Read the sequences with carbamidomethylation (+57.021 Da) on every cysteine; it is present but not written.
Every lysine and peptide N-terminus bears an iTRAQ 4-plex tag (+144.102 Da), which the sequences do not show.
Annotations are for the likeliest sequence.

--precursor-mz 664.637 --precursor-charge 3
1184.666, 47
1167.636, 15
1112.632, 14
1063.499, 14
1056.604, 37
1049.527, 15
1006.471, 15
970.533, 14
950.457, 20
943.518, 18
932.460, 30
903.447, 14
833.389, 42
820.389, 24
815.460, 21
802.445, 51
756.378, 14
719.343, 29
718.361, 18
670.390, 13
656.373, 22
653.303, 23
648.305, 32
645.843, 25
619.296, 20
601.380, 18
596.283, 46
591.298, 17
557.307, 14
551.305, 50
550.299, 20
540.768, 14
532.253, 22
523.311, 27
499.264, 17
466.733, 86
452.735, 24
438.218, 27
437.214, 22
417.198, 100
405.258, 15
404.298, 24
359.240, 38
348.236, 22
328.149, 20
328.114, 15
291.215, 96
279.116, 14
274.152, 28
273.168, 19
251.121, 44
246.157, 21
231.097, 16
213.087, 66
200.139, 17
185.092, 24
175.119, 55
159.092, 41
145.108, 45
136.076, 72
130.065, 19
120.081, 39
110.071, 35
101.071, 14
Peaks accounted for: y2 at 231.097 | y3 at 328.149 | b4 at 619.296 | b5 at 718.361 | b6 at 833.389 | b6(2+) at 417.198 | b7 at 932.460 | b7(2+) at 466.733 | b8 at 1063.499 | b8(2+) at 532.253 | b9(2+) at 596.283 | b10(2+) at 653.303 | y2-H2O at 213.087 | a4 at 591.298 | internal-DPD at 328.114 | immonium Q at 101.071 | immonium H at 110.071 | immonium Y at 136.076 | cleaved tag at 145.108
Candidate: SYSHVDVMQNIMDPDP (99%)
Formula: C82[13C]3H130N21[15N]O29S2 | Matched intensity: 37% | Bonds covered: 9 of 15 | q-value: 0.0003 | Protein match: Malonyl-CoA-acyl carrier protein transacylase, mitochondrial (Mcat, Q8R3F5) | Protein's organism: Mus musculus

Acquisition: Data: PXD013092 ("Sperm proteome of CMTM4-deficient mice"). Organism: Mus musculus. Recorded for this sample: material: sperm; itraq mix: Cmtm4 knockout and wild type. Enzymatic digestion was performed using trypsin. Instrument used: Q Exactive.